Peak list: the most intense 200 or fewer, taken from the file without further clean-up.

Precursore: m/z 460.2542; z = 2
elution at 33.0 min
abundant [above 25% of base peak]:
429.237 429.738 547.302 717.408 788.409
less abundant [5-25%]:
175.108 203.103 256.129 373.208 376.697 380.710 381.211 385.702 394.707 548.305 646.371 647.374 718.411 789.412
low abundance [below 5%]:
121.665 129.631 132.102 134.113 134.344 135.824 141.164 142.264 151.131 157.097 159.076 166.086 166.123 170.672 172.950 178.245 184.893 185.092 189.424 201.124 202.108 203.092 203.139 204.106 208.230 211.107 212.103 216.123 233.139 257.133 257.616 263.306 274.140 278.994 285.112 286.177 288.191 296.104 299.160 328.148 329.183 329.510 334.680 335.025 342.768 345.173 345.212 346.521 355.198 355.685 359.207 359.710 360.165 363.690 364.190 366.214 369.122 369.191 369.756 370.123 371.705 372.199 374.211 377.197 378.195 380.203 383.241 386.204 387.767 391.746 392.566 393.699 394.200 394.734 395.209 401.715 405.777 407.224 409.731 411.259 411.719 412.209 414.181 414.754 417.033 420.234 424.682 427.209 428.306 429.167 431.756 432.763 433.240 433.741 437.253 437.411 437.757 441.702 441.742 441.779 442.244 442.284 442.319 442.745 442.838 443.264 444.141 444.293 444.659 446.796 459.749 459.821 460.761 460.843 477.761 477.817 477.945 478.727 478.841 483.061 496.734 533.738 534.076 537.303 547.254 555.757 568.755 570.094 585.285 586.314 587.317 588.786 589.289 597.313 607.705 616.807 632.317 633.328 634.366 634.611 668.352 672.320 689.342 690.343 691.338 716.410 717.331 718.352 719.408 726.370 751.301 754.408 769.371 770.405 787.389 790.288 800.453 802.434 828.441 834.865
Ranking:
- TTAVCRGVL | 0.99
Modified residues: none | Formula: C38H70N12O12S | Monoisotopic mass: 918.4957 Da | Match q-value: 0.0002 | Protein: Alpha-1B-glycoprotein (A1BG, P04217) | Residues whose order the peaks leave open: none
Annotation: 132.102 = y_1, 157.097 = int GV, 175.108 = a_2, 185.092 = b_2-H2O, 203.103 = b_2, 204.106 = b_2 M+1, 256.129 = b_3-H2O, 257.133 = b_3-H2O M+1, 274.140 = b_3, 288.191 = y_3, 345.173 = b_7++, 345.212 = a_4, 355.198 = b_4-H2O, 359.207 = y_7++, 359.710 = y_7++ M+1, 373.208 = b_4, 374.211 = b_4 M+1, 385.702 = b_8-H2O++, 386.204 = b_8-H2O++ M+1, 394.707 = b_8++, 395.209 = b_8++ M+1, 409.731 = y_8++, 444.293 = y_4, 547.302 = y_5, 548.305 = y_5 M+1, 632.317 = b_6, 646.371 = y_6, 647.374 = y_6 M+1, 672.320 = b_7-NH3, 689.342 = b_7, 690.343 = b_7 M+1, 717.408 = y_7, 718.411 = y_7 M+1, 770.405 = b_8-H2O, 788.409 = b_8, 789.412 = b_8 M+1

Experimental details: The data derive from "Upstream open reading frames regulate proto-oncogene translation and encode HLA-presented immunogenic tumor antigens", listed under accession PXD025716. Taxon: Homo sapiens. The sample: material: CD34-enriched hematopoietic progenitor cells from mobilized blood; clinical group: benign (no hematological malignancy); extract: HLA class I peptides (W6/32 immunoaffinity); method: nano-LC-MS/MS, Orbitrap Fusion Lumos, CID, positive. Undigested sample; no protease applied. Fragmentation by CID.